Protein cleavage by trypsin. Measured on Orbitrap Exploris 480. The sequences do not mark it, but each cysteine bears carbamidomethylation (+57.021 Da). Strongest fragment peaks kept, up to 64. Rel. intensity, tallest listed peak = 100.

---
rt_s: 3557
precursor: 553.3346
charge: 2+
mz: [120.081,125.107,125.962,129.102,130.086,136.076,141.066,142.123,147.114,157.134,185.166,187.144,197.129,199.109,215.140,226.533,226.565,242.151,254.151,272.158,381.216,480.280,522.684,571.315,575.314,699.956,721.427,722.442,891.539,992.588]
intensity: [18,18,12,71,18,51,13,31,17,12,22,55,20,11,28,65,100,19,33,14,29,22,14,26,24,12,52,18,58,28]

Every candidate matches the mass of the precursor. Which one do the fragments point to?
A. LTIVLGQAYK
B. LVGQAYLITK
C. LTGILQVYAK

Result: C, LTGILQVYAK. Matched b and y ion counts: 5 for A, 2 for B and 8 for C.

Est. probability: 0.99
Identified fragments:
y1 147.114
y3 381.216
y4 480.280
y6 721.427
y8 891.539
y9 992.588
b2 215.140
b3 272.158
y1-H2O 129.102
y1-NH3 130.086
b2-H2O 197.129
b3-H2O 254.151
a2 187.144
int LQ 242.151
imm. Y 136.076